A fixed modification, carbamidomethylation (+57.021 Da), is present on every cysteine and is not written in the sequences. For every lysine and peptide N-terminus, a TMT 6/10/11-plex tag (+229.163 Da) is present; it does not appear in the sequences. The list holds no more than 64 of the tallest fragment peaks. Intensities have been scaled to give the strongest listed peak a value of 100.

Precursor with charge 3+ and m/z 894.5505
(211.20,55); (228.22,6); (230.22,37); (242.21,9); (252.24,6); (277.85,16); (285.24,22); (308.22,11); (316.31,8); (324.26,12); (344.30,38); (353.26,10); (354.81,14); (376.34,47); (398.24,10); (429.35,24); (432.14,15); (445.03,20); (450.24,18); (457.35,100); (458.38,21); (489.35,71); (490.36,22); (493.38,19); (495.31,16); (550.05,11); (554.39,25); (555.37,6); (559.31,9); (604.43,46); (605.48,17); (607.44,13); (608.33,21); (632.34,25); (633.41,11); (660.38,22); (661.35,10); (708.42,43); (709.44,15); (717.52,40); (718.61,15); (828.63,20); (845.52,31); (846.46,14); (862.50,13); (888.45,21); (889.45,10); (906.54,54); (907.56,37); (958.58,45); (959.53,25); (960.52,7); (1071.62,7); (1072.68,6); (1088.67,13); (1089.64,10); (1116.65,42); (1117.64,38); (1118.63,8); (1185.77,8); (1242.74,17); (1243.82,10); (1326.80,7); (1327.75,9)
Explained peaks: 376.34 y1 +K; 489.35 y2 +L; 604.43 y3 +D; 717.52 y4 +L; 845.52 y5 +Q; 958.58 y6 +L; 1071.62 y7 +I; 1185.77 y8 +N; 1242.74 y9 +G; 344.30 b1 +N; 457.35 b2 +L; 554.39 b3 +P; 277.85 b3 2+; 708.42 b5 +PG; 906.54 b7 +PT; 1116.65 b9 +PL; 607.44 b10 2+ +P; 1326.80 b11 +I; 862.50 b15 2+; 316.31 a1; 429.35 a2; 458.38 b2 iso1; 490.36 y2 iso1; 555.37 b3 iso1; 605.48 y3 iso1; 709.44 b5 iso1; 718.61 y4 iso1; 846.46 y5 iso1; 907.56 b7 iso1; 959.53 y6 iso1; 1243.82 y9 iso1
Interpretation: NLPPGPTPLPIIGNILQLDLK
Reliability: 99%
Mods: only the fixed ones
Share of listed intensity explained: 62%
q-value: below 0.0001
Precursor neutral mass: 2680.630 Da
Order not fixed by the main ion series: P4-G5, P6-T7, P8-L9

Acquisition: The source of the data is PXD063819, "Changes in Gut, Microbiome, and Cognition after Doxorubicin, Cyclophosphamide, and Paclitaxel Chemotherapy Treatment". This sample is of Mus musculus origin. The enzyme used for digestion was trypsin. Measured on Orbitrap Eclipse. Expect fragment mass errors of up to 0.5 m/z.